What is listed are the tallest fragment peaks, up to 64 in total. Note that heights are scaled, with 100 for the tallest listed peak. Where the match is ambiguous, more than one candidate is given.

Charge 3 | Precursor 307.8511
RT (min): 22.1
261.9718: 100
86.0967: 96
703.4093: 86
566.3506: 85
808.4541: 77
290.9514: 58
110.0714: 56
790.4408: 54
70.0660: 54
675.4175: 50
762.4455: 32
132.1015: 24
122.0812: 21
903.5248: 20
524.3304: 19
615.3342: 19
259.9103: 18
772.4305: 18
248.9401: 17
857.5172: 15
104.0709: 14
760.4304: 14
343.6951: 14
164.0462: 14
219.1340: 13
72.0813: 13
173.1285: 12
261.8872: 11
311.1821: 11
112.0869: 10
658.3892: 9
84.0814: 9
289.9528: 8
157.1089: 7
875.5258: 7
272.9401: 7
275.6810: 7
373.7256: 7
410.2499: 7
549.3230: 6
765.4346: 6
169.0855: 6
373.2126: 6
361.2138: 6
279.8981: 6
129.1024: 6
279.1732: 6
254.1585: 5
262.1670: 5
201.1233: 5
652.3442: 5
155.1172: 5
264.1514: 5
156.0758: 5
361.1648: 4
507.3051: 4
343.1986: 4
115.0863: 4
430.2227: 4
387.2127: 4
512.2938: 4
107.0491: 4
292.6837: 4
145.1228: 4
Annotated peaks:
y1 132.1015
y2 219.1340
y4 512.2938
y7 765.4346
b2 254.1585
b3 311.1821
b4 410.2499
b5 566.3506
b6 703.4093
b7 790.4408
y2-H2O 201.1233
b5-NH3 549.3230
b6-NH3²⁺ 343.6951
b7-H2O 772.4305
b7-NH3²⁺ 387.2127
a6 675.4175
a7 762.4455
immonium P 70.0660
immonium V 72.0813
immonium L/I 86.0967
immonium H 110.0714
immonium R-NH3 112.0869
Plausible peptides:
1. RPGVRHSL - 0.99
Mods: none | Chemical formula: C39H68N16O10 | Calculated monoisotopic mass: 920.5304 Da | Mass error: +1.1 ppm | Share of listed intensity explained: 53% | Backbone bonds with an ion: 7 of 7 | From protein: Trophinin (TRO, Q12816) | Residues: 565-572 | Species: Homo sapiens

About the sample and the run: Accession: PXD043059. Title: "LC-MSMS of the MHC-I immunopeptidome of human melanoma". The sample derives from Homo sapiens. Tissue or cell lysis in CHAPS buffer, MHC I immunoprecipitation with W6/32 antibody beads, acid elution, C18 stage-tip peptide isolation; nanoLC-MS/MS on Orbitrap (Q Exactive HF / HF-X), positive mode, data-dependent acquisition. The sample: extract: MHC class I immunoprecipitated peptides. The samples were not digested with a protease.